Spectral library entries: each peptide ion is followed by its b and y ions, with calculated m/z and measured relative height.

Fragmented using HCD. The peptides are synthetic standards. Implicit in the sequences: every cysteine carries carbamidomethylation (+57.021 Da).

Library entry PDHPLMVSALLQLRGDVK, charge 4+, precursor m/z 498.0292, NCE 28
147.113 : 16 = y1
246.181 : 70 = y2
280.645 : 24 = b5++
346.165 : 20 = b6++
350.146 : 16 = b3
395.699 : 6 = b7++
408.240 : 5 = y7++
439.215 : 5 = b8++
447.199 : 6 = b4
464.782 : 15 = y8++
521.324 : 22 = y9++
547.324 : 7 = y15+++
556.843 : 27 = y10++
560.283 : 31 = b5
600.359 : 100 = y11++
649.893 : 31 = y12++
687.415 : 7 = y6
691.323 : 47 = b6
715.413 : 27 = y13++
790.392 : 12 = b7
815.473 : 6 = y7
928.557 : 5 = y8
948.461 : 6 = b9
1199.711 : 5 = y11

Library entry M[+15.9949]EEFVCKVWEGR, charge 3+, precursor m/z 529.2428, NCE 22
175.119 : 2 = y1
232.140 : 14 = y2
274.135 : 5 = y4++
277.085 : 25 = b2
323.669 : 7 = y5++
361.183 : 15 = y3
387.716 : 10 = y6++
406.128 : 15 = b3
467.732 : 35 = y7++
470.699 : 5 = b7++
517.266 : 40 = y8++
520.233 : 12 = b8++
547.262 : 53 = y4
553.196 : 7 = b4
590.800 : 70 = y9++
613.273 : 4 = b9++
646.331 : 25 = y5
652.265 : 8 = b5
655.322 : 100 = y10++
677.794 : 4 = b10++
719.843 : 31 = y11++
774.426 : 10 = y6
812.295 : 7 = b6
934.456 : 1 = y7
940.390 : 3 = b7
1039.459 : 3 = b8

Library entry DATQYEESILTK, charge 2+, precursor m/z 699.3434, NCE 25
147.113 : 15 = y1
187.071 : 25 = b2
248.160 : 22 = y2
288.119 : 23 = b3
361.245 : 19 = y3
416.178 : 10 = b4
474.329 : 6 = y4
555.787 : 11 = y9++
561.361 : 14 = y5
579.241 : 11 = b5
606.311 : 40 = y10++
819.446 : 53 = y7
982.509 : 100 = y8
1110.568 : 24 = y9
1211.615 : 6 = y10

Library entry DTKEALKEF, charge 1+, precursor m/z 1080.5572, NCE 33
217.082 : 4 = b2
295.129 : 2 = y2
345.177 : 17 = b3
423.224 : 41 = y3
474.219 : 56 = b4
536.308 : 17 = y4
545.257 : 100 = b5
607.345 : 16 = y5
658.341 : 73 = b6
736.388 : 9 = y6
786.436 : 27 = b7
864.483 : 7 = y7
915.478 : 40 = b8
965.530 : 11 = y8

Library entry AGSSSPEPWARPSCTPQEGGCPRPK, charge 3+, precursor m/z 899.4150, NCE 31
129.066 : 6 = b2
147.113 : 1 = y1
216.098 : 9 = b3
244.166 : 2 = y2
303.130 : 2 = b4
386.200 : 1 = y7++
390.162 : 5 = b5
497.319 : 6 = y4
514.751 : 1 = y9++
563.277 : 16 = y10++
613.801 : 2 = y11++
616.257 : 3 = b7
655.810 : 1 = b13++
657.350 : 1 = y5
714.372 : 3 = y6
771.393 : 20 = y7
785.859 : 2 = y14++
786.349 : 3 = b15++
863.909 : 7 = y15++
899.428 : 41 = y16++
900.436 : 27 = y8
992.467 : 7 = y17++
1020.447 : 1 = b20++
1028.494 : 4 = y9
1040.994 : 89 = y18++
1105.515 : 9 = y19++
1125.547 : 21 = y10
1126.528 : 11 = b11
1154.042 : 100 = y20++
1197.557 : 17 = y21++
1223.580 : 1 = b12
1226.595 : 2 = y11
1241.073 : 7 = y22++
1284.590 : 2 = y23++
1310.612 : 2 = b13
1386.625 : 1 = y12
1473.657 : 1 = y13
1570.710 : 4 = y14
1571.691 : 5 = b15

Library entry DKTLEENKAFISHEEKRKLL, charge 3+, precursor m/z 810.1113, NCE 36
173.092 : 12 = b3++
187.144 : 73 = y3++
244.129 : 100 = b2
345.177 : 57 = b3
373.281 : 13 = y3
526.814 : 19 = y8++
529.382 : 24 = y4
570.330 : 17 = y9++
587.304 : 10 = b5
657.477 : 59 = y5
700.406 : 12 = y11++
856.994 : 13 = y14++
915.562 : 62 = y7
921.515 : 12 = y15++
986.037 : 22 = y16++
1042.579 : 19 = y17++
1052.621 : 57 = y8
1093.102 : 11 = y18++
1139.653 : 93 = y9
1252.737 : 19 = y10

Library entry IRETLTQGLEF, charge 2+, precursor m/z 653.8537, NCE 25
166.086 : 40 = y1
270.192 : 4 = b2
295.129 : 34 = y2
357.711 : 1 = b6++
399.235 : 3 = b3
408.213 : 4 = y3
421.740 : 4 = b7++
450.251 : 60 = b8++
465.234 : 6 = y4
500.283 : 7 = b4
506.793 : 31 = b9++
571.314 : 36 = b10++
593.293 : 9 = y5
613.367 : 32 = b5
694.341 : 7 = y6
714.414 : 28 = b6
807.425 : 1 = y7
842.473 : 48 = b7
899.495 : 84 = b8
1012.579 : 100 = b9
1037.515 : 1 = y9
1141.621 : 34 = b10
1193.616 : 1 = y10